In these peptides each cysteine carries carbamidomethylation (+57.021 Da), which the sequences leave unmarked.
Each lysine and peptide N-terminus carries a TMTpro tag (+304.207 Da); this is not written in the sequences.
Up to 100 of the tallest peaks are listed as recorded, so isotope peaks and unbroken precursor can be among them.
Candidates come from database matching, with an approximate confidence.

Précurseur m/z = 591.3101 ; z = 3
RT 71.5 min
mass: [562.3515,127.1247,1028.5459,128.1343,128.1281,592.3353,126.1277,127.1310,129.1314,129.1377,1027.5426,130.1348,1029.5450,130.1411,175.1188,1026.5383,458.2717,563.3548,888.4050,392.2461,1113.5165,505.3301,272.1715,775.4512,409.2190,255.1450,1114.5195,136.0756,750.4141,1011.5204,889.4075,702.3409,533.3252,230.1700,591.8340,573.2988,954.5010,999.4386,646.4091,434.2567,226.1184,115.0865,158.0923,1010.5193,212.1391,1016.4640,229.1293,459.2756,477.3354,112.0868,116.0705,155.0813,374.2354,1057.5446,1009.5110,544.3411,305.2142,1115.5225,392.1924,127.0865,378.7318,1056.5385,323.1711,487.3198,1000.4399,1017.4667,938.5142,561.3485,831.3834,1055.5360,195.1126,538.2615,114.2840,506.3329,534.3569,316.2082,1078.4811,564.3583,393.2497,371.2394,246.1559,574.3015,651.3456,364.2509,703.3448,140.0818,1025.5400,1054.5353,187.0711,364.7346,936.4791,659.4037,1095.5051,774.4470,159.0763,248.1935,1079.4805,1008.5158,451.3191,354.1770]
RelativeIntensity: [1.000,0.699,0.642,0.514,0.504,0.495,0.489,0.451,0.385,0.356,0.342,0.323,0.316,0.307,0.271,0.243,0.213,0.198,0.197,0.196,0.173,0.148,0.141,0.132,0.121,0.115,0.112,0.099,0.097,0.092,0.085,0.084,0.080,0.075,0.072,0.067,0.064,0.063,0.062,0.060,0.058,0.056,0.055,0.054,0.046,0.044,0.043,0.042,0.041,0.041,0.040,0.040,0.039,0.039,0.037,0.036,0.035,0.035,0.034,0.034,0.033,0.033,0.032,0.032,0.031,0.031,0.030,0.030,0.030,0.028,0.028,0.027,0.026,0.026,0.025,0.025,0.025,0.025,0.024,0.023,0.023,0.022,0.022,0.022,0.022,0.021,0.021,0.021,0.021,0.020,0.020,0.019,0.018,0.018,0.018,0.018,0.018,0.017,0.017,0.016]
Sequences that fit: {"SLGPPQGEEDSVPR": "99%"}
Modified residues: only the fixed ones | Formula: C69[13C]7H123N19[15N]2O27 | Theoretical neutral mass: 1770.9073 Da | Precursor error: +0.7 ppm | Share of listed intensity explained: 67% | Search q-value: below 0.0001 | Protein: DNA-dependent protein kinase catalytic subunit (PRKDC, P78527) | Residues: 2107-2120 | Species: Homo sapiens | Observed mass: 1770.908 Da
Peak labels:
ion	m/z
immonium R-17	112.0868
reporter ion	126.1277
int GP-28	127.0865
reporter ion	127.1247
reporter ion	127.1310
reporter ion	128.1281
reporter ion	128.1343
reporter ion	129.1314
reporter ion	129.1377
reporter ion	130.1348
reporter ion	130.1411
int GP	155.0813
y1-17	158.0923
int GE-28	159.0763
y1	175.1188
int GE	187.0711
int PP	195.1126
int PQ	226.1184
y2-17	255.1450
y2	272.1715
cleaved tag	305.2142
int PPQ	323.1711
a1	364.2509
y3	371.2394
b1	392.2461
b1 isotope	393.2497
y4	458.2717
y4 isotope	459.2756
a2	477.3354
b2-18	487.3198
b2	505.3301
b2 isotope	506.3329
a3	534.3569
b3-18	544.3411
b3	562.3515
b3 isotope	563.3548
b3 2nd isotope	564.3583
y5	573.2988
y5 isotope	574.3015
b4	659.4037
y6	702.3409
y6 isotope	703.3448
y7	831.3834
y8	888.4050
y8 isotope	889.4075
y9-17	999.4386
y9-17 isotope	1000.4399
y9	1016.4640
y9 isotope	1017.4667
y10-18	1095.5051
y10	1113.5165
y10 isotope	1114.5195
y10 2nd isotope	1115.5225

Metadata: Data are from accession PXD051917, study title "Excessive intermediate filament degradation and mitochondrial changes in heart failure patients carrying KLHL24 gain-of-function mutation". Sample: Homo sapiens. Proteolysis: trypsin. MS instrument: Orbitrap Exploris 480 | fragmentation: HCD.